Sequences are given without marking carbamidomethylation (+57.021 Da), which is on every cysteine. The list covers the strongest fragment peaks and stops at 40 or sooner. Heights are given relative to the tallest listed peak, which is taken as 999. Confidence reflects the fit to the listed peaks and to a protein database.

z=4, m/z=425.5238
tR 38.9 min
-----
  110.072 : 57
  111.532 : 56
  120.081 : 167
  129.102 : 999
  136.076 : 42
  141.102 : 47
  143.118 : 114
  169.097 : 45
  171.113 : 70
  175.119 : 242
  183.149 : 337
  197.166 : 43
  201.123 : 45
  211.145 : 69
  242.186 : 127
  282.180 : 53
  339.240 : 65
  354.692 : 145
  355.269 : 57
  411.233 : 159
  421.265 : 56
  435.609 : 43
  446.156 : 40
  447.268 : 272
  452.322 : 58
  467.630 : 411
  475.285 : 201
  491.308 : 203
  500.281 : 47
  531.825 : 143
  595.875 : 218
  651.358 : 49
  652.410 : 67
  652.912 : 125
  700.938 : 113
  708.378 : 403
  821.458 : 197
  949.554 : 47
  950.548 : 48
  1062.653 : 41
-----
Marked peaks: y1 (175.119); y4 (447.268); y6 (651.358); y7 (708.378); y7^2 (354.692); y8 (821.458); y8^2 (411.233); y9 (949.554); y9^2 (475.285); y10 (1062.653); y10^2 (531.825); y11^2 (595.875); y12^2 (652.410); y13^2 (700.938); y13^3 (467.630); y14^3 (491.308); b2-NH3 (211.145); b3-NH3 (282.180); b3-H2O^2 (141.102); p-NH3^4 (421.265); VA-CO internal (143.118); AP internal (169.097); VA internal (171.113); LK internal (242.186); PLK internal (339.240); LKI internal (355.269); PLKI internal (452.322); immonium F (120.081)
Peptide call: KVAPLKIKLGGFGSKR
Conf.: secure
Mods: none; Formula: C79H139N23O18; Precursor error: -0.4 ppm; Matched intensity: 67%; Organism: Homo sapiens; Measured neutral mass: 1698.066 Da; Order not fixed by the main ion series: K1-V2, G11-F12, G13-K15

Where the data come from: Sample source (organism): Homo sapiens. Proteins were proteolysed with trypsin. Fragmented by HCD.